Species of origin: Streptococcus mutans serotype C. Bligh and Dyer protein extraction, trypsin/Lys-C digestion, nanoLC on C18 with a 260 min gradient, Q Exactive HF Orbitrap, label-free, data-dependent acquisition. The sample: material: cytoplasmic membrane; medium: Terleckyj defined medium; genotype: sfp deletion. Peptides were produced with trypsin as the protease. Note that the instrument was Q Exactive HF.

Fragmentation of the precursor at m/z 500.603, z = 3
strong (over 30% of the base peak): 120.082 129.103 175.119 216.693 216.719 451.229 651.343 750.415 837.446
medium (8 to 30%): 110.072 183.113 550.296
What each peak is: imm H (110.072); imm F (120.082); y1 (175.119); y3 (451.229); y4 (550.296); y5 (651.343); y6 (750.415); y7 (837.446)
Possible sequences:
- LNQLGHSVTVFER [99%]
Formula: C66H106N20O20; Explained intensity: 59%; Bonds covered: 6 of 12; Species: Streptococcus mutans; Observed mass: 1498.787 Da; Order not shown by the fragments: L1-H6, F11-E12